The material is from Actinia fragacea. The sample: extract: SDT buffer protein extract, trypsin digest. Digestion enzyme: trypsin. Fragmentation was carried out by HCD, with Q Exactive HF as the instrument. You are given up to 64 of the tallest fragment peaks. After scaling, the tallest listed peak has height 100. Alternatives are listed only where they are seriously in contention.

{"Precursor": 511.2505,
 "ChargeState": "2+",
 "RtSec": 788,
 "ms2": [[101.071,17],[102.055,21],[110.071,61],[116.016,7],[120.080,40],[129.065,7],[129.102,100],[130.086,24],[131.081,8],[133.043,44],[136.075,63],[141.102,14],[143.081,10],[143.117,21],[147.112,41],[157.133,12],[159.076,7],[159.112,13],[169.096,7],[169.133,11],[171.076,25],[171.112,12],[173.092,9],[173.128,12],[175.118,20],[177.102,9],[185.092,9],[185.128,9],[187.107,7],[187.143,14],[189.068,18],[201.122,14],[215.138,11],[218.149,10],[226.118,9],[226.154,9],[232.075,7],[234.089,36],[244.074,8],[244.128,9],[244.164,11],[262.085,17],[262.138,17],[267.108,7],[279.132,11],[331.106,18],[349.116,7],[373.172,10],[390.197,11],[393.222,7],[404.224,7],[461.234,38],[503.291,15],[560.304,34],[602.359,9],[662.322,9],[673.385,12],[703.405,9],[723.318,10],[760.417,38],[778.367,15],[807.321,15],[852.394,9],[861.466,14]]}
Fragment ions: 147.11 -> y1+ +K, 262.14 -> y2+ +D, 390.20 -> y3+ +Q, 461.23 -> y4+ +A, 560.30 -> y5+ +V, 673.39 -> y6+ +I, 760.42 -> y7+ +S, 861.47 -> y8+ +T, 262.09 -> b2+ +C(cam)T, 349.12 -> b3+ +S, 129.10 -> y1-H2O+, 130.09 -> y1-NH3+, 244.13 -> y2-H2O+, 373.17 -> y3-NH3+, 244.07 -> b2-H2O+, 331.11 -> b3-H2O+, 133.04 -> a1+, 234.09 -> a2+, 101.07 -> imm Q
Potential peptides:
- C(cam)TSIVAQDK - 0.99
Chemical formula: C41H72N12O16S
Calculated monoisotopic mass: 1020.4910 Da
Precursor mass error: -4.4 ppm
Cleavages seen: 8 of 8
Source protein: Acid ceramidase (LOC116286612, A0A6P8H9A2)
Position in protein: 137-145
Measured neutral mass: 1020.486 Da
Residues the ladder does not order: none